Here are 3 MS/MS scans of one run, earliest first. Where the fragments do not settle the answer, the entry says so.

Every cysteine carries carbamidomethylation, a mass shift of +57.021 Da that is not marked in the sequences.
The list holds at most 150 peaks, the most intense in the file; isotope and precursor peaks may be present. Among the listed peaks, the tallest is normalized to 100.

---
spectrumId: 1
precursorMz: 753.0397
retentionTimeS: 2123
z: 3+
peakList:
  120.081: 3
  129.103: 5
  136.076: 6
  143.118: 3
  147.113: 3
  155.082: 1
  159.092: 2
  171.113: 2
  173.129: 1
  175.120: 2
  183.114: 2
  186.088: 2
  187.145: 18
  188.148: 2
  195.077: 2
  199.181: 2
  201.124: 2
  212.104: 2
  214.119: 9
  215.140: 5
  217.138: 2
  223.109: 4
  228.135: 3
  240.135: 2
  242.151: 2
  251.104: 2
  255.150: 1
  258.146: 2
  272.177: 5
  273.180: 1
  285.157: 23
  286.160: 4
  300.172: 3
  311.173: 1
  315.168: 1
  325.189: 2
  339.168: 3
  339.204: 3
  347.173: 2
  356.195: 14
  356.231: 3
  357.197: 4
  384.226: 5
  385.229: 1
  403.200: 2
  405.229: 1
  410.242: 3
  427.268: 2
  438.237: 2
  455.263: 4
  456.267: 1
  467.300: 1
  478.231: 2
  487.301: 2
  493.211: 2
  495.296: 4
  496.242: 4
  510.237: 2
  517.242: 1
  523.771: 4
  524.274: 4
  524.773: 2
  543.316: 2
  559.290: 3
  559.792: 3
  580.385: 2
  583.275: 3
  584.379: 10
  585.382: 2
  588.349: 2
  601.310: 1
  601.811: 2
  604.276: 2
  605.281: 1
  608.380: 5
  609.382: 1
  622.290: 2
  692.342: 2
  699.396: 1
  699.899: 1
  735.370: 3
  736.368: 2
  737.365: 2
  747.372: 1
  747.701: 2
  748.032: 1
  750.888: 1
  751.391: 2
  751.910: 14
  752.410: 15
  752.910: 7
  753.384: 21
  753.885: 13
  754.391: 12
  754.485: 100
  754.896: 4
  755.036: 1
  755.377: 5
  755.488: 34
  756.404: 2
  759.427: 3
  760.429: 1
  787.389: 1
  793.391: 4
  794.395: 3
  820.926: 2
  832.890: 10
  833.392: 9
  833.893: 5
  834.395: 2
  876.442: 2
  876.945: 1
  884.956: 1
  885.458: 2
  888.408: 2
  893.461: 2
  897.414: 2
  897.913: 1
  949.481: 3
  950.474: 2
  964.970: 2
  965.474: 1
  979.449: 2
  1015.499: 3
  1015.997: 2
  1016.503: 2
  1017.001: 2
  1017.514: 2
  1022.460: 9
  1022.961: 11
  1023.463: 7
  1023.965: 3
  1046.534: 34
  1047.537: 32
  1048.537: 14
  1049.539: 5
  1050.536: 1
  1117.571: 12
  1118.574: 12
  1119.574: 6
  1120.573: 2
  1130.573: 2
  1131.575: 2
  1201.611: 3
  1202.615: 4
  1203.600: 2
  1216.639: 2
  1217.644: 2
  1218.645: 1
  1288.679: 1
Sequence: not identified

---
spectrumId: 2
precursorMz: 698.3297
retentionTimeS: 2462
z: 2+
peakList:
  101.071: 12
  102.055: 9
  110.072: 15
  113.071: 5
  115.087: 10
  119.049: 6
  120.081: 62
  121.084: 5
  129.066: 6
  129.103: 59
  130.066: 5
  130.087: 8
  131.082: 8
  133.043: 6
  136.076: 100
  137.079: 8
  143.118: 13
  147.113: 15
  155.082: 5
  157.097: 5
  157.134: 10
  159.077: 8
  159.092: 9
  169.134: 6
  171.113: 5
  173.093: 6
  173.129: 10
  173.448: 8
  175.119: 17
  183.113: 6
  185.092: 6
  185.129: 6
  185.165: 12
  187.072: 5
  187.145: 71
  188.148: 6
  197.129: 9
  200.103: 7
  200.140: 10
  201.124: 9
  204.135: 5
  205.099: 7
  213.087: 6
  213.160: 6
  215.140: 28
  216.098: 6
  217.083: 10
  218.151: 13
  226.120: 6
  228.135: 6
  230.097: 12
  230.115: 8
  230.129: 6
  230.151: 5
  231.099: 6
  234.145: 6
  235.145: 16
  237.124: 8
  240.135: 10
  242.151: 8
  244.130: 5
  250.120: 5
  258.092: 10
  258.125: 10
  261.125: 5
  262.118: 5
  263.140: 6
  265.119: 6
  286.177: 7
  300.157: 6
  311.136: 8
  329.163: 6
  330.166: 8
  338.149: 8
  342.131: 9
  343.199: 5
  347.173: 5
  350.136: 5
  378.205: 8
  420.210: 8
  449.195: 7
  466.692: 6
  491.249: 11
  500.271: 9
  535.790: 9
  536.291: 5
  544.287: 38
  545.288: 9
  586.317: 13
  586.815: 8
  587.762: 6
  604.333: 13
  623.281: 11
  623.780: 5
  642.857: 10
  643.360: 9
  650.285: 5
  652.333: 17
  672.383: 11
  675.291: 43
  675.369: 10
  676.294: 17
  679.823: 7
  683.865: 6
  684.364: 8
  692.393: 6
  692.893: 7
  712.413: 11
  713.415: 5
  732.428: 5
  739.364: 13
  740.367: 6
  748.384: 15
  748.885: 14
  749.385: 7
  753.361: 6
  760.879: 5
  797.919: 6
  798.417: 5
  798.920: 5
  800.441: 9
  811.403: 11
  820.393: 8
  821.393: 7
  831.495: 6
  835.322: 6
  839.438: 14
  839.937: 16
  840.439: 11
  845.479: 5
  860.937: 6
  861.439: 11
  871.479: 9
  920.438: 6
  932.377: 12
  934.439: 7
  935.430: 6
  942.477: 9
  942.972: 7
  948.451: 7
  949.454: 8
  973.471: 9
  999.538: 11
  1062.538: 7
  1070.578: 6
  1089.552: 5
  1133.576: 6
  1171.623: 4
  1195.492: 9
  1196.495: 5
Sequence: no peptide assigned

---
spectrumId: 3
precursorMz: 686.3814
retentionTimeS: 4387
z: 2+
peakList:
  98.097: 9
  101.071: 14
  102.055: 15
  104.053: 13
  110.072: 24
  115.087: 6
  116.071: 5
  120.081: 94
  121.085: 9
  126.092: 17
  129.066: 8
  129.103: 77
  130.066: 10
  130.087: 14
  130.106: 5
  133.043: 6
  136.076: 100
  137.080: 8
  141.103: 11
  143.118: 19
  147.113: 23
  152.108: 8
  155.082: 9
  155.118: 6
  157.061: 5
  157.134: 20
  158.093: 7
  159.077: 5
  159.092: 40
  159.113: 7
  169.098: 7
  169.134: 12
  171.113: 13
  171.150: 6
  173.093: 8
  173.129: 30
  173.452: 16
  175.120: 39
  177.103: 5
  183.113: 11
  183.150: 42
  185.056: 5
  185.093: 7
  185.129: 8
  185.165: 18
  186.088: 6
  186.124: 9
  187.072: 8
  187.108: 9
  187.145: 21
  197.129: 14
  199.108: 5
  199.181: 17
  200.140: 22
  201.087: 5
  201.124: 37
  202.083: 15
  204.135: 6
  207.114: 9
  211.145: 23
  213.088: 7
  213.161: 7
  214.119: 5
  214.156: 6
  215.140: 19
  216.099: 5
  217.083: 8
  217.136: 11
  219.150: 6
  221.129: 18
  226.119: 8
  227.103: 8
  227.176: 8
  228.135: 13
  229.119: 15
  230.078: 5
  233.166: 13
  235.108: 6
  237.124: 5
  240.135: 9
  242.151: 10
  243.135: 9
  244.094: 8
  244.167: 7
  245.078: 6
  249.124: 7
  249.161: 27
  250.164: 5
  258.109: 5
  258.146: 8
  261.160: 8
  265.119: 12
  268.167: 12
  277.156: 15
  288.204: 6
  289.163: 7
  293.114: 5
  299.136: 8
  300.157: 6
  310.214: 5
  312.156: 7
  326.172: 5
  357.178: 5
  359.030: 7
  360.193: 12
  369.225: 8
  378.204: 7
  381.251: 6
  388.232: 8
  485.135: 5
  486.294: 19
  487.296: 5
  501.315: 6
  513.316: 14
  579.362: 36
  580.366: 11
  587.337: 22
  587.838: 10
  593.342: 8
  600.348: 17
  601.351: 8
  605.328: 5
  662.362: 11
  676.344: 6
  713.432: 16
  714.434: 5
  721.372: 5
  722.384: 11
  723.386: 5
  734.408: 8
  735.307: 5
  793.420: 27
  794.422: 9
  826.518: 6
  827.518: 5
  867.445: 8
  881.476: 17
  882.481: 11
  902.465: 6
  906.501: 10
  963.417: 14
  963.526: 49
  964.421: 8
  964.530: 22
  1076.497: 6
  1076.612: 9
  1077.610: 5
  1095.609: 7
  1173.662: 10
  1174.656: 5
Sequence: LYTIFFTPIEK (firm, 98%)
PTMs: none | Bond coverage: 7 of 10 | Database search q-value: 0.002
Fragment ions: 102.055 (immonium E) | 120.081 (immonium F) | 121.085 (immonium F isotope) | 129.103 (y1-H2O+) | 130.087 (y1-NH3+) | 130.106 (y1-H2O+ isotope) | 136.076 (immonium Y) | 137.080 (immonium Y isotope) | 147.113 (y1+) | 249.161 (a2+) | 250.164 (a2+ isotope) | 258.146 (y2-H2O+) | 277.156 (b2+) | 360.193 (b3-H2O+) | 378.204 (b3+) | 486.294 (y4+) | 487.296 (y4+ isotope) | 587.337 (y5+) | 734.408 (y6+) | 881.476 (y7+) | 882.481 (y7+ isotope) | 1095.609 (y9+)

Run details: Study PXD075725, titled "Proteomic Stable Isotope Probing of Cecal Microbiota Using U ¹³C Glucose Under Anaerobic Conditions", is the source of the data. Proteins extracted from anaerobic cultures, FASP trypsin digestion (30 kDa filters), desalted; 1 µg peptides on XSelect CSH C18 nanoLC, 90 min gradient, Orbitrap Fusion DDA, HCD MS2 at 30,000 resolution, 5 m/z isolation window. The peptides result from digestion with trypsin. Instrument: Orbitrap Fusion Lumos; fragmentation: HCD.